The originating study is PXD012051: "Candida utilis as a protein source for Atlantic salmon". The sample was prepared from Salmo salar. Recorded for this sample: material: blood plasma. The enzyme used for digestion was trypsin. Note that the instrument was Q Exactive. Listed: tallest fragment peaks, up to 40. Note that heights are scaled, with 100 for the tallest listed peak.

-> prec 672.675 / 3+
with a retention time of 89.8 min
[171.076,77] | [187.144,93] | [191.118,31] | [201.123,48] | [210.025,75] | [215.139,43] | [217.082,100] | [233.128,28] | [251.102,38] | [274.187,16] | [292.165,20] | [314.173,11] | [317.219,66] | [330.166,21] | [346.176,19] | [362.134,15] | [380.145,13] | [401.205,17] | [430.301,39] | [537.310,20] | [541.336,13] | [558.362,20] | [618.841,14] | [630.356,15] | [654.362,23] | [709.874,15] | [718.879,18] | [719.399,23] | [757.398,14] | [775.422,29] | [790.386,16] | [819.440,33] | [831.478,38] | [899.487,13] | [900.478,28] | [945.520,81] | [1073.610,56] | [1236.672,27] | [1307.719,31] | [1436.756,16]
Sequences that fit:
1) TDYSLEAYKNC[Carbamidomethyl]LQIGLK (confidence 99%)
Modifications: carbamidomethylation on C11 | Elemental formula: C89H142N22O29S | Monoisotopic mass: 2015.0034 Da | Matched intensity: 62% | From protein: Complement component C8 beta chain (c8b, A0A1S3R506) | Organism: Salmo salar | Observed mass: 2015.003 Da | Residues the ladder does not order: T1-D2, C11-L12, G15-K17
Peak labels:
[171.076,77] "none" | [187.144,93] "none" | [191.118,31] "none" | [201.123,48] "internal-SL" | [210.025,75] "none" | [215.139,43] "none" | [217.082,100] "b2" | [233.128,28] "none" | [251.102,38] "internal-YS" | [274.187,16] "none" | [292.165,20] "internal-YK" | [314.173,11] "internal-LEA" | [317.219,66] "y3" | [330.166,21] "internal-SLE" | [346.176,19] "none" | [362.134,15] "b3-H2O" | [380.145,13] "b3" | [401.205,17] "internal-SLEA" | [430.301,39] "y4" | [537.310,20] "y9^2" | [541.336,13] "y5-NH3" | [558.362,20] "y5" | [618.841,14] "y10^2" | [630.356,15] "none" | [654.362,23] "y11^2" | [709.874,15] "y12-H2O^2" | [718.879,18] "y12^2" | [719.399,23] "none" | [757.398,14] "none" | [775.422,29] "y13^2" | [790.386,16] "none" | [819.440,33] "none" | [831.478,38] "y7" | [899.487,13] "none" | [900.478,28] "y15^2" | [945.520,81] "y8" | [1073.610,56] "y9" | [1236.672,27] "y10" | [1307.719,31] "y11" | [1436.756,16] "y12"